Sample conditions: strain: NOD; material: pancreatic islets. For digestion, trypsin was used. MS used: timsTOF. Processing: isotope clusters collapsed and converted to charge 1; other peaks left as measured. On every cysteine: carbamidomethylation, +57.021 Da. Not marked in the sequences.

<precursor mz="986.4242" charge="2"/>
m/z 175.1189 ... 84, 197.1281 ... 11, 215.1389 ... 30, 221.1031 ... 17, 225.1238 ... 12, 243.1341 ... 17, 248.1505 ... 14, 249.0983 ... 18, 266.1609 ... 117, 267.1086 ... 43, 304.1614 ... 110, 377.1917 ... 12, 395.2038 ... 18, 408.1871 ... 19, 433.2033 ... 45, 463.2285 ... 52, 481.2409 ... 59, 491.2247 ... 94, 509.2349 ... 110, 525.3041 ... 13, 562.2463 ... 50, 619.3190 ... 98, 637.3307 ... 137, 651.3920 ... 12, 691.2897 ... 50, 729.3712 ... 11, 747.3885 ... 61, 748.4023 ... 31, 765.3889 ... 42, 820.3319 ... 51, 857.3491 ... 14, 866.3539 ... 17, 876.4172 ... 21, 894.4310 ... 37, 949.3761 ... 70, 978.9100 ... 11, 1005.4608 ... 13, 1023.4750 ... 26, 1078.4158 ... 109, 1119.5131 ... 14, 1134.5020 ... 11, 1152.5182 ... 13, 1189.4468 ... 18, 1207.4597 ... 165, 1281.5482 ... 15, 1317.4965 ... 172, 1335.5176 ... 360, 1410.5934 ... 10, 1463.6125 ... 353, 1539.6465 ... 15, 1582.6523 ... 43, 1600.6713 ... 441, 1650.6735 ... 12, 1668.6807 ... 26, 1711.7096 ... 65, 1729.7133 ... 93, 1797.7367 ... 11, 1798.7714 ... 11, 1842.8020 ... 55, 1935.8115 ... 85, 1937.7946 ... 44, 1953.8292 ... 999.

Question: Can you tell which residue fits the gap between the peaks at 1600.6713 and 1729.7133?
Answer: Subtraction gives 129.0420, which matches the residue mass of glutamate (E) (129.0426).

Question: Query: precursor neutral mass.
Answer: 1970.834 Da, from (m/z − 1.00728) × 2.

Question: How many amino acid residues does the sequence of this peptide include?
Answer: 15 residues.

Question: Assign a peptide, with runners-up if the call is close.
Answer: ELEHKQEEEEEEEER
Match confidence: high
Other contenders: nothing close

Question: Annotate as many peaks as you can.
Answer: 1600.67 [y12] | 1335.52 [y10] | 1463.61 [y11] | 1317.50 [y10-H2O] | 1207.46 [y9] | 637.33 [b5] | 266.16 [int HK] | 304.16 [y2] | 509.23 [b4] | 1078.42 [y8] | 619.32 [b5-H2O] | 491.22 [b4-H2O] | 1729.71 [y13] | 175.12 [y1] | 949.38 [y7] | 1711.71 [y13-H2O] | 481.24 [a4] | 1842.80 [y14] | 820.33 [y6] | 562.25 [y4] | 691.29 [y5] | 433.20 [y3] | 267.11 [int EH] | 1582.65 [y12-H2O] | 765.39 [b6] | 894.43 [b7] | 215.14 [a2] | 1668.68 [b13] | 1023.48 [b8] | 876.42 [b7-H2O] | 249.10 [int EH-H2O] | 395.20 [int EHK] | 1189.45 [y9-H2O] | 243.13 [b2] | 1281.55 [b10] | 1539.65 [b12] | 1152.52 [b9] | 1005.46 [b8-H2O] | 1650.67 [b13-H2O] | 225.12 [b2-H2O] | 377.19 [int EHK-H2O] | 1797.74 [b14] | 1134.50 [b9-H2O] | 1410.59 [b11]

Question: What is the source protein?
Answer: Chromogranin-A (Chga, P26339), residues 334 to 348.

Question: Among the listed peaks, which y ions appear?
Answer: y1, y2, y3, y4, y5, y6, y7, y8, y9, y10, y11, y12, y13 and y14.

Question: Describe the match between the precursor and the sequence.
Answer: Error -0.1 ppm vs. calculated m/z 986.4243.